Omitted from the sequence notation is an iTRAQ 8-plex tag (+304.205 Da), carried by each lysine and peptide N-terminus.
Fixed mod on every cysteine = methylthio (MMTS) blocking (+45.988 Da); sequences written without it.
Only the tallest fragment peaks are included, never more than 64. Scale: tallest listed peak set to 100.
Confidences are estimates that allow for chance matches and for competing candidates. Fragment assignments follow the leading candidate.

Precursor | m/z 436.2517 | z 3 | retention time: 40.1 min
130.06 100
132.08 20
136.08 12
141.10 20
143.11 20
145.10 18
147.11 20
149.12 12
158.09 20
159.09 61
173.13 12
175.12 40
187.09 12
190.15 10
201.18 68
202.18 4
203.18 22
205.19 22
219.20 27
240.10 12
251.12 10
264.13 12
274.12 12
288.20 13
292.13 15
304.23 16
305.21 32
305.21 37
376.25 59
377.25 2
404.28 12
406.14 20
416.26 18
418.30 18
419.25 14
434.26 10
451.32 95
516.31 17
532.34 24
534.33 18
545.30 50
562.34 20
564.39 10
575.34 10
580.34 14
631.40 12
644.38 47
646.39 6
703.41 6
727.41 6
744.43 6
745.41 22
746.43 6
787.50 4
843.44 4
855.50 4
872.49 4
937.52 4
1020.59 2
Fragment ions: 175.12 is y1; 288.20 is y2; 416.26 is y3; 545.30 is y4; 644.38 is y5; 745.41 is y6; 376.25 is b1; 562.34 is b2; 158.09 is y1-NH3; 727.41 is y6-H2O; 744.43 is b4-H2O; 534.33 is a2; 159.09 is imm. W; 305.21 is intact tag
Hits:
#1 AWTVEQLR (near certain, 99%)
Formula: C52[13C]7H95N16[15N]O16; Calculated mass: 1305.7348 Da; Mass error: -1.2 ppm; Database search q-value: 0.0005; Protein match: Peptidyl-prolyl cis-trans isomerase FKBP3 (FKBP3, Q00688); Protein positions: 9-16; Organism: Homo sapiens

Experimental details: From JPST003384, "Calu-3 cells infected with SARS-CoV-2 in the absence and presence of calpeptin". The specimen is from Homo sapiens. Conditions of this sample: strain: Calu-3; material: cells. Proteolytic enzyme: trypsin. MS used: TripleTOF 5600.